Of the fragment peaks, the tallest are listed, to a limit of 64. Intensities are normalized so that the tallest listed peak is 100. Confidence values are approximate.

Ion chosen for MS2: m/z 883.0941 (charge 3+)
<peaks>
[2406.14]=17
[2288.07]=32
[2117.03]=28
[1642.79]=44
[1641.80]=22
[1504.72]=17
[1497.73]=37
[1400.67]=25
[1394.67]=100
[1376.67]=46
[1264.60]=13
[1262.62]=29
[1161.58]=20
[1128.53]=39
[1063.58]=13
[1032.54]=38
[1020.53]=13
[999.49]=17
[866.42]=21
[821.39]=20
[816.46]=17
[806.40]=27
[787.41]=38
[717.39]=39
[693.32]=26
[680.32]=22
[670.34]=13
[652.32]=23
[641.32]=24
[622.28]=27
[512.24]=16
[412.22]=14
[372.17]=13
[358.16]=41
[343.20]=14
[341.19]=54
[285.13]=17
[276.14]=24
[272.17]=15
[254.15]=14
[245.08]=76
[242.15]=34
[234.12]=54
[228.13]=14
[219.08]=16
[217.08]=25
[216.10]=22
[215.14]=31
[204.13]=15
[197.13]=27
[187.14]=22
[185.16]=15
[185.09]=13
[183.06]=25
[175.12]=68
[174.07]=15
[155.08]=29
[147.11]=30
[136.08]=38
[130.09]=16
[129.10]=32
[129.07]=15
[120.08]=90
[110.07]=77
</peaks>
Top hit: GALTGMFSQIHQNTESEVTNEVVR - very strong
Formula: C111H179N33O40S
Theoretical neutral mass: 2646.2708 Da
Intensity explained: 33%
Bonds covered: 13 of 23
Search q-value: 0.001
Residues whose order the peaks leave open: G1-A2, G5-M6, F7-I10, S16-E17, T19-V23
Peak annotations: y1 (175.12), y6 (717.39), y7 (816.46), y9 (1032.54), y10 (1161.58), y11 (1262.62), y12 (1376.67), y13 (1504.72), y14²⁺ (821.39), y18 (2117.03), y21 (2406.14), b2 (129.07), b3 (242.15), b4 (343.20), y12-NH3²⁺ (680.32), y20-NH3 (2288.07), imm H (110.07), imm F (120.08)

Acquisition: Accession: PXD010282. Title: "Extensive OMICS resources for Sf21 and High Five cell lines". The study's record names Spodoptera frugiperda and Trichoplusia ni. The sample: strain: Sf21; material: cells; extract: tryptic peptides, high pH reversed-phase prefractionated; method: MaxQuant Andromeda peak list, HCD FTMS. The sample was digested using trypsin. The software merged each recognised isotope cluster into one peak at charge 1.